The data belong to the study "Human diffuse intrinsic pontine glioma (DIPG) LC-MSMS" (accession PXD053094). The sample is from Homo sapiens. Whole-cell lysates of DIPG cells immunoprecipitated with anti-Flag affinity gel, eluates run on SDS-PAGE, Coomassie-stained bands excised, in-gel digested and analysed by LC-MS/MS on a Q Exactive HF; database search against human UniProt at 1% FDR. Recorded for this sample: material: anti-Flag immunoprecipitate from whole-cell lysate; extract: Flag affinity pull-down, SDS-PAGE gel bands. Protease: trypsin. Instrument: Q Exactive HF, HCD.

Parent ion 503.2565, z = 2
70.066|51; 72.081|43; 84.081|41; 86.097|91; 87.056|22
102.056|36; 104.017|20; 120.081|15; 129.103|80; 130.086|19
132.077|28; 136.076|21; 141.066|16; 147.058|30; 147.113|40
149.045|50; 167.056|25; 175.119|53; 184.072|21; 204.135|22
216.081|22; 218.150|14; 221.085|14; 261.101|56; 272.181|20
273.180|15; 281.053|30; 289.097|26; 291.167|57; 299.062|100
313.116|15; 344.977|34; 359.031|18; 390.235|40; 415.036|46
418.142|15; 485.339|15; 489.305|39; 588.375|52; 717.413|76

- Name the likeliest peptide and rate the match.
  * (+57.02)-GC(+71.04)EVVVSGK (prob. 90%)

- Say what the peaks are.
  72.081  Imm-V
84.081  Imm-K-NH3
87.056  a1
102.056  Imm-E
129.103  y1-H2O
130.086  y1-NH3
147.113  y1
204.135  y2
261.101  a2
289.097  b2
291.167  y3
390.235  y4
418.142  b3
489.305  y5
588.375  y6
717.413  y7